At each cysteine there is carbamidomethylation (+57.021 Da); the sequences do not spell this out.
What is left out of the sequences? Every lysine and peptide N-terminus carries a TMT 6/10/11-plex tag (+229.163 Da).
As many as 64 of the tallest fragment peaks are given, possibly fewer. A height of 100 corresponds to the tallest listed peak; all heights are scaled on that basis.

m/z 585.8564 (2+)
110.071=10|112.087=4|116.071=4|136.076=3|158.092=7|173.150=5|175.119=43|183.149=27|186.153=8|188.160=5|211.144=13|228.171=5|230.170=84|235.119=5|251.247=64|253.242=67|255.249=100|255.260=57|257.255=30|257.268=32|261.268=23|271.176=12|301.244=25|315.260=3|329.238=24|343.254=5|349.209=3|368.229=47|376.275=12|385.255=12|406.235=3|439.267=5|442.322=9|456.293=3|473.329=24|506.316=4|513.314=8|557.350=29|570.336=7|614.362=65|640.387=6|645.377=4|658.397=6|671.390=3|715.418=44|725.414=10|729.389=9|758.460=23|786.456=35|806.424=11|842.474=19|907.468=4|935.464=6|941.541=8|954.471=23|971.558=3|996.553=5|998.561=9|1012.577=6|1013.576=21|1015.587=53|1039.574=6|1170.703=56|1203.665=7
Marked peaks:
mz,ion
175.119,y1+ +R
385.255,y3+ +PI
456.293,y4+ +A
513.314,y5+ +G
614.362,y6+ +T
729.389,y7+ +D
842.474,y8+ +L
329.238,b1+ +V
442.322,b2+ +L
557.350,b3+ +D
658.397,b4+ +T
715.418,b5+ +G
786.456,b6+ +A
158.092,y1-NH3+
271.176,y2-NH3+
368.229,y3-NH3+
439.267,y4-NH3+
640.387,b4-H2O+
301.244,a1+
758.460,a6+
1170.703,prec+
112.087,imm(R-NH3)
230.170,tag ion
Assignment: VLDTGAPIR
Match probability: 0.99
Calculated monoisotopic mass: 1169.6971 Da
Precursor mass error: +1.0 ppm
Cleavages seen: 7 of 8
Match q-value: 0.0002
Protein match: ATP synthase subunit beta (A0A3Q2CPA7)
Organism: Cyprinodon variegatus

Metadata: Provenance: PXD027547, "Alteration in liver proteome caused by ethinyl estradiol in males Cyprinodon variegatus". Taxonomy: Cyprinodon variegatus. Liver proteins extracted in urea/thiourea/CHAPS by sonication, acetone precipitated, trypsin digested, TMT10-plex labelled, pooled, high-pH reversed-phase fractionated into 8 fractions; nanoLC (EASY-nLC) ESI-MS/MS on LTQ Orbitrap Elite. Experimental condition: run type: fraction series; material: liver; sex: male; TMT mix: 5 ethinyl estradiol 100 ng/L pools and 5 solvent control (DMSO) pools; time: 7 days exposure. Proteolytic enzyme: trypsin. The instrument used was LTQ Orbitrap Elite.